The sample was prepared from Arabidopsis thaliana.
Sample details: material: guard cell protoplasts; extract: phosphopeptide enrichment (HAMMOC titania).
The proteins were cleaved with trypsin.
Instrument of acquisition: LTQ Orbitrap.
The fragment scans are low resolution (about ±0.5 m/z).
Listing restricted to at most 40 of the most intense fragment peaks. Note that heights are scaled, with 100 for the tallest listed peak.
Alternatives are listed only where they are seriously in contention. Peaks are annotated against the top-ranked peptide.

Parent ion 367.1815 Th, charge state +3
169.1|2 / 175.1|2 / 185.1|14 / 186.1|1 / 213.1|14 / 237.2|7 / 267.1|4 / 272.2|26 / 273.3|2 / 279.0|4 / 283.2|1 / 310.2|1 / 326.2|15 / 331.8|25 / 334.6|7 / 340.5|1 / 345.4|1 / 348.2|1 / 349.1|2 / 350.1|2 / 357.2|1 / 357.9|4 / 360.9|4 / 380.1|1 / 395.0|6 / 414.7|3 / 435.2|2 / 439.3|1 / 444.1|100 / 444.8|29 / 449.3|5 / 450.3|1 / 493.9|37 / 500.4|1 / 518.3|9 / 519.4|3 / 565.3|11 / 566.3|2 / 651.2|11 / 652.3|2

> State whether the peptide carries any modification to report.
Yes, list phosphorylation on S7.

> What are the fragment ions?
y_7 2+	444.1
y_8 2+	493.9
y_2	272.2
y_5 2+	326.2
b_2	213.1
a_2	185.1
y_5	651.2
b_4	449.3
y_5 isotope	652.3
y_7-H2O 2+	435.2
b_4 isotope	450.3

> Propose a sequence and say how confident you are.
IVVHPDS(ph)PR
Confidence: high

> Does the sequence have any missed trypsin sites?
None were missed.